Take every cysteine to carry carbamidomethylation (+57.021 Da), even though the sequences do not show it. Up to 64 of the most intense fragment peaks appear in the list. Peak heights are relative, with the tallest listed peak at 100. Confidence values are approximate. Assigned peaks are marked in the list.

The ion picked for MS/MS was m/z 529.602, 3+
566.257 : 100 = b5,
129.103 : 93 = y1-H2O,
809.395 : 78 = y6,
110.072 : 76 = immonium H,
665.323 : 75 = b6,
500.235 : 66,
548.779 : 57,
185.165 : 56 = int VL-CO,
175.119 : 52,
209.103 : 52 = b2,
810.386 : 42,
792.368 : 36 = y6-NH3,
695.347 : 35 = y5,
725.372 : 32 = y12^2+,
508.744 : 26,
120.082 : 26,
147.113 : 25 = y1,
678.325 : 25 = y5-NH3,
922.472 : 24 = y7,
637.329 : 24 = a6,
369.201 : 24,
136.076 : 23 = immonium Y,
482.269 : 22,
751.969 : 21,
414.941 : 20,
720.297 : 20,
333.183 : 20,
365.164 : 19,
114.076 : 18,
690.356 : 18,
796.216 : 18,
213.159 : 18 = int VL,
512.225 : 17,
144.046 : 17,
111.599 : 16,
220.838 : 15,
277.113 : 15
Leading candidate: HAVEEVLNNDRYK (99%)
Elemental formula: C68H107N21O23
Monoisotopic mass: 1585.7849 Da
Share of listed intensity explained: 58%
Protein match: Glycosyltransferase (BATR1942_00380, A0ABM5LTE0)
Species: Bacillus atrophaeus
Order not fixed by the main ion series: V3-E5, N9-Y12

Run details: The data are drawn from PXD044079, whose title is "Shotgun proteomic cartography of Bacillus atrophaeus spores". The sample comes from Bacillus atrophaeus ATCC 9372. Experimental condition: strain: ATCC 9372; material: spores; extract: SDS-PAGE single band, trypsin digest. Digestion protease: trypsin. Analysis was carried out on Q Exactive HF.